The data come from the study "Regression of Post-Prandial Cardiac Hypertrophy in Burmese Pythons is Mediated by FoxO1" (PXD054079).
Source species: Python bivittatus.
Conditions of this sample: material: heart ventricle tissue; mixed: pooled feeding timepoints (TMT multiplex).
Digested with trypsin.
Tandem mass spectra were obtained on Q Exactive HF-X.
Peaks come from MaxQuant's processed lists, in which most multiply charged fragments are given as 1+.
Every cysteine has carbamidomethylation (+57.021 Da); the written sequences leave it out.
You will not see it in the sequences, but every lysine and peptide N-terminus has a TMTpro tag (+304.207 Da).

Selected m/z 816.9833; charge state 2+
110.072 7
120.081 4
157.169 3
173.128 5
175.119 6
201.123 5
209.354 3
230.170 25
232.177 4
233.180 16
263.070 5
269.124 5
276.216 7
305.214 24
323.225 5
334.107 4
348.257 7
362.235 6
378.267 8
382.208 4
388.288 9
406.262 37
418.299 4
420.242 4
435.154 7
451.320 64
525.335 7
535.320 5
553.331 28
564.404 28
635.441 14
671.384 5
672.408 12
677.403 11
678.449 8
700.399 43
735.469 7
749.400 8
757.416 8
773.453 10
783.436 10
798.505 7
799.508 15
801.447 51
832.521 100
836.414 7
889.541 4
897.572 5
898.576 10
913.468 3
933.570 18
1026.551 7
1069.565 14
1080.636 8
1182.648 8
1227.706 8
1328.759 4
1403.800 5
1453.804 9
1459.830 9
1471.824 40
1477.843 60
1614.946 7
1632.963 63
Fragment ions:
451.32 y1 +K
564.40 y2 +L
678.45 y3 +N
735.47 y4 +G
832.52 y5 +P
933.57 y6 +T
1080.64 y7 +F
1227.71 y8 +F
406.26 b1 +T
553.33 b2 +F
700.40 b3 +F
801.45 b4 +T
1069.57 b7 +PGN
1182.65 b8 +L
535.32 b2-18
783.44 b4-18
378.27 a1
525.34 a2
672.41 a3
773.45 a4
1632.96 parent
269.12 PGN internal
382.21 PGNL internal
120.08 immonium F
305.21 intact tag
Proposed peptides:
#1 TFFTPGNLK, probability 99%
Molecular formula: C65[13C]14H123N13[15N]4O19
Calculated monoisotopic mass: 1631.9532 Da
Intensity explained: 61%
Bond coverage: 8 of 8
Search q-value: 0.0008
Organism: Python bivittatus
Observed mass: 1631.952 Da
Cleavage: one end was not made by the enzyme